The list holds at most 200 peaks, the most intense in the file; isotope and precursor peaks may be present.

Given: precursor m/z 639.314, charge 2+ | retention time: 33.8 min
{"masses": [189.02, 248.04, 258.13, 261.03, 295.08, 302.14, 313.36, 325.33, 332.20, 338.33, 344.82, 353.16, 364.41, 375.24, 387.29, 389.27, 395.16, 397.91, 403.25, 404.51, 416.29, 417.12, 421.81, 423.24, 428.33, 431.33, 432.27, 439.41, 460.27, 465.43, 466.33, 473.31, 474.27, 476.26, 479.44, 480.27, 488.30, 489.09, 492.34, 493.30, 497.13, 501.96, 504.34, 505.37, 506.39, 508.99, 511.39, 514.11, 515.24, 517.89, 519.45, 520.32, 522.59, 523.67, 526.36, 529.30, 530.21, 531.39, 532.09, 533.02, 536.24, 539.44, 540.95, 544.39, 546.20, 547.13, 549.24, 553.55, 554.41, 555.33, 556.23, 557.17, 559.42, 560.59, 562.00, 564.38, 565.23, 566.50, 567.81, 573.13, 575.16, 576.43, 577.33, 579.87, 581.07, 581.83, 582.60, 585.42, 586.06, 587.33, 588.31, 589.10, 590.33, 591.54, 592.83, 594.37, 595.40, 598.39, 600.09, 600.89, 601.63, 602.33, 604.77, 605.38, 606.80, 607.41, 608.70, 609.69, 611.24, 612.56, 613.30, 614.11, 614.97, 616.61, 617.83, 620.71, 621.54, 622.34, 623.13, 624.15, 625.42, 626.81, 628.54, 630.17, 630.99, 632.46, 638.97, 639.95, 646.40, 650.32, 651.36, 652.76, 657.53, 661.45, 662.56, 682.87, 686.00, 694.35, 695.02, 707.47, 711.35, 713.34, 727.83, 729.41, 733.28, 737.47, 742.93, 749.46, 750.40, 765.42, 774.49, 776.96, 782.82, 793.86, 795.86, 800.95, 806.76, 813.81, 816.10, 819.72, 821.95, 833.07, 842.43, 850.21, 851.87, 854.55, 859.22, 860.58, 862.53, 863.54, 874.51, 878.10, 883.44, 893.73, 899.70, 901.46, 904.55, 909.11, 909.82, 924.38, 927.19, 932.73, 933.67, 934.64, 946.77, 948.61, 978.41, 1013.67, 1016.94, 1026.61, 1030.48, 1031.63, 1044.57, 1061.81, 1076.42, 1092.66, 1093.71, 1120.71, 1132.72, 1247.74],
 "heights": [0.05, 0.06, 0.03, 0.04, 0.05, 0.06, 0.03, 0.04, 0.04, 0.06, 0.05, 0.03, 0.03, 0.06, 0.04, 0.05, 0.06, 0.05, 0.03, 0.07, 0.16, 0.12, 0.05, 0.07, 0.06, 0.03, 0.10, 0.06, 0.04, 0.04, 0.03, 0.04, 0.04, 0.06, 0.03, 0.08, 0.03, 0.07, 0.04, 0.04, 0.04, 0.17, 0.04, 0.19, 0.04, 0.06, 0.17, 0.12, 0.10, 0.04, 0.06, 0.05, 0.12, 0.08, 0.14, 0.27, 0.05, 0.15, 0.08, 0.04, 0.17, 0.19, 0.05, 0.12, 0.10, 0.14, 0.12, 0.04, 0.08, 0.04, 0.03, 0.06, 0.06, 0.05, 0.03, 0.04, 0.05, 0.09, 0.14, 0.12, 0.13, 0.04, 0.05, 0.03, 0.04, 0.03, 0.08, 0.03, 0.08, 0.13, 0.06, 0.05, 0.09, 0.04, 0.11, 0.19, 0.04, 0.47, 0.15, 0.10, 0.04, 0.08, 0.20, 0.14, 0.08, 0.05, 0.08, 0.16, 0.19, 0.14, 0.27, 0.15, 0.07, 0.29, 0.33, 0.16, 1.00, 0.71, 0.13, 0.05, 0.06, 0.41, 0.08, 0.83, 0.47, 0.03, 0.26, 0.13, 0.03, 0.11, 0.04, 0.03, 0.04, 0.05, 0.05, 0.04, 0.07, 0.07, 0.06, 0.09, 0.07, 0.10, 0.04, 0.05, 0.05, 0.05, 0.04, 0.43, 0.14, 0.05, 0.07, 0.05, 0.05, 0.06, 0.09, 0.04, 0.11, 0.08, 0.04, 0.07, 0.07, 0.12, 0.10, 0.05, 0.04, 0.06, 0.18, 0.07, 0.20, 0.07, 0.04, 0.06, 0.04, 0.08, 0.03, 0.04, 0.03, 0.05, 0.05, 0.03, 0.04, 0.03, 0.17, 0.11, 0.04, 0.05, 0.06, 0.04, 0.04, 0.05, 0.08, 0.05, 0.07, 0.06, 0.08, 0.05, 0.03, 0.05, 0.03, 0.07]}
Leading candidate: DTQALDETGVTK
Posterior probability: 98%
Molecular formula: C52H88N14O23 | Theoretical neutral mass: 1276.6147 Da | Cleavages seen: 7 of 11 | From protein: Cobalamin biosynthesis protein CobD (cobD, A0A1M5Z3M6) | Residues: 179-190 | Species: Butyrivibrio fibrisolvens
Matched peaks: b4 at 416.29 | y5-NH3 at 488.30 | y5 at 505.37 | y5 isotope at 506.39 | b5-H2O at 511.39 | b5 at 529.30 | b5 isotope at 530.21 | y10++ at 531.39 | precursor-H2O++ at 630.17 | y7 at 749.46 | y7 isotope at 750.40 | y8 at 862.53 | y8 isotope at 863.54 | b8 at 874.51 | y9 at 933.67 | y9 isotope at 934.64 | b10 at 1030.48 | b10 isotope at 1031.63

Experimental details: The digestion used trypsin. Fragment ions were generated by CID. The fragment scans are low resolution (about ±0.5 m/z).